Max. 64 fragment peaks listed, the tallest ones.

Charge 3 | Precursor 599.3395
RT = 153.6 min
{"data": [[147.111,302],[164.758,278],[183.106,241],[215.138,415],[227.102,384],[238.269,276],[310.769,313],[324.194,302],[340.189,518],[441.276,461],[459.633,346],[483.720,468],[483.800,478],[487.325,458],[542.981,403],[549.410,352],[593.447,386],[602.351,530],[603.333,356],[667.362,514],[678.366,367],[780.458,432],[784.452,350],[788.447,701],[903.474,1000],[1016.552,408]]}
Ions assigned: y(1) at 147.111, a(2) at 215.138, int. PE at 227.102, b(3)-H2O at 324.194, b(4) at 441.276, y(5) at 487.325, y(6) at 602.351, b(6) at 667.362, y(13)²⁺ at 678.366, b(7) at 780.458, y(8) at 788.447, y(9) at 903.474, y(10) at 1016.552
Possible sequences:
1. ELVVPEIIDSVDGLVAK: 99%
Monoisotopic mass: 1794.9979 Da; Mass error: -0.7 ppm; Backbone bonds with an ion: 8 of 16; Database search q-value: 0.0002; From protein: Aldehyde-alcohol dehydrogenase (CLOSTASPAR_00305, C0CTK7); Position in protein: 11-27; Species: [Clostridium] asparagiforme; Precursor neutral mass: 1794.997 Da; Order not shown by the fragments: E1-V4, P5-E6, S10-V11, G13-A16

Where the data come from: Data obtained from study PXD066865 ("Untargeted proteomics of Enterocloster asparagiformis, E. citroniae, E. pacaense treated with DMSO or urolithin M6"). The sample: material: cell lysate; treatment: vehicle (DMSO); time: 4 h. Protease for the digest: trypsin. Instrument of acquisition: Orbitrap Fusion.